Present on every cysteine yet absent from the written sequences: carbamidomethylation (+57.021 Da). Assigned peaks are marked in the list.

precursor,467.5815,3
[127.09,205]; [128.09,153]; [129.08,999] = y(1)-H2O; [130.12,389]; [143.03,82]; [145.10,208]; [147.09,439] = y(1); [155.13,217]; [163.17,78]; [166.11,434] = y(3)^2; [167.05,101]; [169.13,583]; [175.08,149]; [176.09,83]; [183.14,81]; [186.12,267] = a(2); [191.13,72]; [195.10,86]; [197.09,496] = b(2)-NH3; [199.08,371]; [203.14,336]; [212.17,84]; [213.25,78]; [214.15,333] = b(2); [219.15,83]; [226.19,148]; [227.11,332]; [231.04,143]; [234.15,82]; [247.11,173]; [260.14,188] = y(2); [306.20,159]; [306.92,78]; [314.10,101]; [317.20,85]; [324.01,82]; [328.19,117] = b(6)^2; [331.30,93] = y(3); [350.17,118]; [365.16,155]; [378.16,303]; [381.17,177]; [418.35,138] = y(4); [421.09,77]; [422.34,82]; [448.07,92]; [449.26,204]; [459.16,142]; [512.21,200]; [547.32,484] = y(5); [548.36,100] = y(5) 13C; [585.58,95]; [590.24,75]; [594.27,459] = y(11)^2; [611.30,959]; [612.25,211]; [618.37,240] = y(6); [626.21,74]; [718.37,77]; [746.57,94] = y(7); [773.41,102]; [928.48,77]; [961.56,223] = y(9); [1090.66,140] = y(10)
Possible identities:
#1 VNPETNKAESALK (99%)
Mods: none | Error: -5.7 ppm | Explained intensity: 39% | Cleavages seen: 10 of 12 | Protein: Uncharacterized protein (AB1Y20_013836, A0AB34IE32) | Position in protein: 142-154 | Protein's organism: Prymnesium parvum | Measured neutral mass: 1399.723 Da | Order not shown by the fragments: V1-N2, T5-N6

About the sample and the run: This sample is of Prymnesium parvum origin. The proteins were cleaved with trypsin. MS/MS on Orbitrap Fusion, fragmentation by HCD. Expect fragment mass errors of up to 0.5 m/z.